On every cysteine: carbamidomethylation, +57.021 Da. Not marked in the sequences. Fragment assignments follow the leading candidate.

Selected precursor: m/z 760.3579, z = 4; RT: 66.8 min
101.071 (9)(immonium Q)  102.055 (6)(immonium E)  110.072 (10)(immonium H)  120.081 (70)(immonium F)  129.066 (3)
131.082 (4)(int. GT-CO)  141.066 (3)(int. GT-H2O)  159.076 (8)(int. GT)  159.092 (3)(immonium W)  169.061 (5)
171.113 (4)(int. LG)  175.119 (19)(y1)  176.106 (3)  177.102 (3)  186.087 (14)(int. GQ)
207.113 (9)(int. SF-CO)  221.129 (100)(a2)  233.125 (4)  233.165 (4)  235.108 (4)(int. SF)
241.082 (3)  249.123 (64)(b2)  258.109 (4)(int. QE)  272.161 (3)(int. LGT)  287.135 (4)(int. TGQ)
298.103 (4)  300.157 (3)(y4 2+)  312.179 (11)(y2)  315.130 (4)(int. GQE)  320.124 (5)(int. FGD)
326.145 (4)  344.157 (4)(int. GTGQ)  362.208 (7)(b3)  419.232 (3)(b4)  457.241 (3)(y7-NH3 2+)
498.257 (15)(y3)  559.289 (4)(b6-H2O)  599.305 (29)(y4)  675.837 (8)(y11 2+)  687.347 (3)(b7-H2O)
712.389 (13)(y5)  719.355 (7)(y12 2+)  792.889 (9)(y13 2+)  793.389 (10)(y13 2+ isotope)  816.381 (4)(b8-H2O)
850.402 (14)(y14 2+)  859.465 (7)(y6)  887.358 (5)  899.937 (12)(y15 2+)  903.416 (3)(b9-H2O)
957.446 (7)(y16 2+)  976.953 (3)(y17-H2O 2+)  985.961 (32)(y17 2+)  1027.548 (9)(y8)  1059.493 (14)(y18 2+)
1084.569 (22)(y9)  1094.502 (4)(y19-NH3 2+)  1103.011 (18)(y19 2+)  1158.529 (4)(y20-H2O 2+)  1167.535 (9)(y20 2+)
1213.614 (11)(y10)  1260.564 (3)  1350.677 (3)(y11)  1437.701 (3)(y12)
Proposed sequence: TFLGTGQESFGDVDFSHEGPAFLTWHR (0.99)
Elemental formula: C139H192N36O42
Theoretical neutral mass: 3037.3995 Da
Error: +1.0 ppm
Intensity explained: 94%
Bond coverage: 22 of 26
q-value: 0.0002
From protein: 5,6-dihydroxyindole-2-carboxylic acid oxidase (Tyrp1, P07147)
Taxon: Mus musculus
Observed mass: 3037.402 Da
Residues the ladder does not order: T1-F2, T5-Q7, P20-A21

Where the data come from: Organisms in this study: Homo sapiens and Mus musculus. The study profiles the proteome of exosomes and exomeres from cancer cell lines, tissue explants, plasma and other bodily fluids to find pan-exosome markers and cancer-specific exosomal protein biomarkers. Exosomes from conditioned media were isolated by sequential centrifugation and 100,000 xg ultracentrifugation; proteins were reduced, alkylated, and digested with LysC/trypsin, desalted on C18, and analysed by nano-LC-MS/MS on Q Exactive instruments. Proteins were cut into peptides with trypsin. Ions fragmented via HCD.